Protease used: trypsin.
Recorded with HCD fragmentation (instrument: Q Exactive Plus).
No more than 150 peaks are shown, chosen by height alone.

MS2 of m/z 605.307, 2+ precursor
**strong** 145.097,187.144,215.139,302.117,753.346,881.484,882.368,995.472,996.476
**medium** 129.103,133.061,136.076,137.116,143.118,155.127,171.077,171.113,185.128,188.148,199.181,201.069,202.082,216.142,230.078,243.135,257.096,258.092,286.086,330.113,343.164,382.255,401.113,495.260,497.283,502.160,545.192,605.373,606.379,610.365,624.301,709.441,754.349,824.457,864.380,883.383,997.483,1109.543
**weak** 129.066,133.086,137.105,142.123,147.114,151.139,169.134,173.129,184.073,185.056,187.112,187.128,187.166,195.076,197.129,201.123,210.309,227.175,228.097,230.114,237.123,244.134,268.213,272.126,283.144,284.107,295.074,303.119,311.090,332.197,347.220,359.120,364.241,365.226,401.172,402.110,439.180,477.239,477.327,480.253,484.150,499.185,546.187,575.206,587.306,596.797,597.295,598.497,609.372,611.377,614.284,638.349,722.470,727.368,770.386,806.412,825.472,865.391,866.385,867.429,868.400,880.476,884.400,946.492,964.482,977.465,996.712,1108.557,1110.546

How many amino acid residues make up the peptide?
Residues: 9.

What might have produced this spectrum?
TLLEEEYFR(+10) [near certain]

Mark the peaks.
136.076 = imm(Y), 185.128 = y1+, 187.144 = a2+, 188.148 = a2+ isotope, 197.129 = b2-H2O+, 215.139 = b2+, 216.142 = b2+ isotope, 332.197 = y2+, 495.260 = y3+, 596.797 = p-NH3++, 624.301 = y4+, 753.346 = y5+, 754.349 = y5+ isotope, 864.380 = y6-H2O+, 865.391 = y6-H2O+ isotope, 977.465 = y7-H2O+, 995.472 = y7+, 996.476 = y7+ isotope, 997.483 = y7+ 2nd isotope, 1108.557 = y8+

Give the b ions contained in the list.
b2.

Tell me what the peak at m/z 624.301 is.
You are looking at y4+ at m/z 624.301, which corresponds to the last 4 residues (EYFR), charge 1+.